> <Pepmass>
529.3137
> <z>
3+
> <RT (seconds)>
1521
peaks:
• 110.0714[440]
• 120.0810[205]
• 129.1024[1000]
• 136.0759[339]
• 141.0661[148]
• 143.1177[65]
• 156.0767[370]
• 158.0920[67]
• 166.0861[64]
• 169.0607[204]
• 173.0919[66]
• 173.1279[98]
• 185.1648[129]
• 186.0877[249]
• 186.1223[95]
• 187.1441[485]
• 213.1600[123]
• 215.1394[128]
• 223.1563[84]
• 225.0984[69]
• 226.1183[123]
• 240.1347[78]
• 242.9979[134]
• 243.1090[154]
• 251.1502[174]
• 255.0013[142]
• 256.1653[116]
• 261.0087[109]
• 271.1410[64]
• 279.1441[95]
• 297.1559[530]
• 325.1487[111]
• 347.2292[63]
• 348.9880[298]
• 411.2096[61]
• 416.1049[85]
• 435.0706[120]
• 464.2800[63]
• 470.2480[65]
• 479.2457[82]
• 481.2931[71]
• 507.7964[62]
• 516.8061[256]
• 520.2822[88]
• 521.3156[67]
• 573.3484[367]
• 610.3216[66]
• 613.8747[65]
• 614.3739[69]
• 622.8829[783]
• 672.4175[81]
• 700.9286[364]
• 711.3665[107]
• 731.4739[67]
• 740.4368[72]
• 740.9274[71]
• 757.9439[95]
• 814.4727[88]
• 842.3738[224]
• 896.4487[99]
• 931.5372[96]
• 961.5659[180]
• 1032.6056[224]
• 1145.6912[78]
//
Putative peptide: ANGVVLATEKKQKSI
Conf.: confident
Alternative assignments: none
PTMs: none | Formula: C69H124N20O22 | Calculated mass: 1584.9199 Da | Precursor error: -0.4 ppm | Share of listed intensity explained: 36% | Bonds covered: 9 of 14 | Protein match: Proteasome subunit alpha type-2 (PSMA2, P25787) | Neutral mass: 1584.919 Da
Fragment matches:
347.2292,y3
731.4739,y6
961.5659,y8
481.2931,y8^2+
1032.6056,y9
516.8061,y9^2+
1145.6912,y10
573.3484,y10^2+
622.8829,y11^2+
672.4175,y12^2+
700.9286,y13^2+
757.9439,y14^2+
186.0877,b2
243.1090,b3
507.7964,y9-H2O^2+
613.8747,y11-H2O^2+
614.3739,y11-NH3^2+
169.0607,b2-NH3
225.0984,b3-H2O
325.1487,b4-NH3
158.0920,a2
256.1653,internal GVV
271.1410,internal NGV

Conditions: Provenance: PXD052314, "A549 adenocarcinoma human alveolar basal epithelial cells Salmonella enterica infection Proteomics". Species in the dataset: Escherichia coli and Homo sapiens. Experimental condition: strain: A549; material: cells. Measurement was carried out with no protease digestion. Instrument and fragmentation method: Orbitrap Exploris 480, HCD.